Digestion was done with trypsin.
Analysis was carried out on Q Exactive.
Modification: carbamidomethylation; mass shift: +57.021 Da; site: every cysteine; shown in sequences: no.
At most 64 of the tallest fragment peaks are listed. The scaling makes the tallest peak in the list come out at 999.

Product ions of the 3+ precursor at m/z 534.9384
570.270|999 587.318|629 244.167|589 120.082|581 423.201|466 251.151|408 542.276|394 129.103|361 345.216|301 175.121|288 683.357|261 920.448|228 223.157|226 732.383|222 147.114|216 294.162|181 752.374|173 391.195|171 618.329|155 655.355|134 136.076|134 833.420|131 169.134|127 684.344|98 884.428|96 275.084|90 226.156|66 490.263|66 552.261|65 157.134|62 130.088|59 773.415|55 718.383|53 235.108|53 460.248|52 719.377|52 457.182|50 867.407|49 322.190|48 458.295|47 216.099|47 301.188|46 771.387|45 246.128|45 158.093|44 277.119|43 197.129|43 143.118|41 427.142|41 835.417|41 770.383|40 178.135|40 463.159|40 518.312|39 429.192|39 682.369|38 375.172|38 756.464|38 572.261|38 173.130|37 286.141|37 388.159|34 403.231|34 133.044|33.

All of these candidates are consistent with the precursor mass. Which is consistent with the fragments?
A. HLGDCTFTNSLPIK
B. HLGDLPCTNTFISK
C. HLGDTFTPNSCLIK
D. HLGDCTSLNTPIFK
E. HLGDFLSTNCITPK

(E)
Matched b and y ions per candidate: 3 for A, 3 for B, 3 for C, 3 for D and 13 for E.

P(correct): 0.99
Matched peaks: b(5) 570.270, y(2) 244.167, imm(F) 120.082, b(4) 423.201, b(2) 251.151, a(5) 542.276, y(1)-H2O 129.103, y(3) 345.216, b(6) 683.357, y(8) 920.448, a(2) 223.157, y(6) 732.383, y(1) 147.114, b(7)-H2O 752.374, y(5) 618.329, a(6) 655.355, y(7) 833.420, int. NC 275.084, y(2)-H2O 226.156, b(5)-H2O 552.261, y(1)-NH3 130.088, y(4) 458.295, int. TN 216.099, b(7) 770.383, int. CIT 375.172, int. LGD 286.141, imm(C(cam)) 133.044